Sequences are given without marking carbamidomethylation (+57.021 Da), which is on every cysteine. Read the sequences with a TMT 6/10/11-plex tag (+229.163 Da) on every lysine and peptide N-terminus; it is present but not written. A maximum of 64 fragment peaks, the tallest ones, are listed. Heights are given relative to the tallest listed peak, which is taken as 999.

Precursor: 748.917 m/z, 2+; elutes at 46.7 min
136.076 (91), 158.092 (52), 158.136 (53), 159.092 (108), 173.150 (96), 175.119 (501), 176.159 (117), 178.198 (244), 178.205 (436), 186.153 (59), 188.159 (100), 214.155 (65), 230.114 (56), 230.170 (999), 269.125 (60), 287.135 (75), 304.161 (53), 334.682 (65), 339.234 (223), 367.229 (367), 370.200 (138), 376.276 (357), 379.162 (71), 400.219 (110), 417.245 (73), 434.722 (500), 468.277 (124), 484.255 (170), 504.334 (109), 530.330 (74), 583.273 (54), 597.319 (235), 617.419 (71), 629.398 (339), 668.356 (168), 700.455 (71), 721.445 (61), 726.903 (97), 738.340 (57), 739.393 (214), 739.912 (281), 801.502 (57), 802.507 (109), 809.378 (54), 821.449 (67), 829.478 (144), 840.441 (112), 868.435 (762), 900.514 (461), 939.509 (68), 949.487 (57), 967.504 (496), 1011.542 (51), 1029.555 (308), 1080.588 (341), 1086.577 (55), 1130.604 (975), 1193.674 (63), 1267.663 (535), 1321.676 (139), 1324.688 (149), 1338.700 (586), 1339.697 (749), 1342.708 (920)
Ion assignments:
m/z 175.12: y1
m/z 304.16: y2
m/z 417.25: y3
m/z 530.33: y4
m/z 629.40: y5
m/z 829.48: y7
m/z 900.51: y8
m/z 1029.56: y9
m/z 1130.60: y10
m/z 367.23: b1
m/z 468.28: b2
m/z 597.32: b3
m/z 668.36: b4
m/z 739.39: b5
m/z 370.20: b5++
m/z 868.44: b6
m/z 434.72: b6++
m/z 967.50: b7
m/z 484.26: b7++
m/z 1080.59: b8
m/z 1193.67: b9
m/z 158.09: y1-NH3
m/z 287.14: y2-NH3
m/z 400.22: y3-NH3
m/z 1011.54: y9-H2O
m/z 949.49: b7-H2O
m/z 339.23: a1
m/z 840.44: a6
m/z 939.51: a7
m/z 739.91: parent-H2O++
m/z 230.17: tag ion
Proposed sequence: HTEAAEVLLER
Confidence: almost certain, 99%
Other possibilities: nothing close
Modifications: only the fixed ones
Formula: C62[13C]4H110N17[15N]O21
Explained intensity: 59%
From protein: 3-hydroxyisobutyryl-CoA hydrolase, mitochondrial (Hibch, Q8QZS1)
Organism: Mus musculus

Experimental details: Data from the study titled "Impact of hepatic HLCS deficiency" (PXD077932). The biological source of the sample is Mus musculus. Recorded for this sample: run type: fraction series; material: liver; genotype: Hlcs floxed; time: 24 h fasted; tmt mix: eGFP-injected control and iCre-injected Hlcs liver knockout; fraction: 24. The peptides result from digestion with trypsin. Precursors were fragmented using HCD; instrument: Orbitrap Fusion Lumos.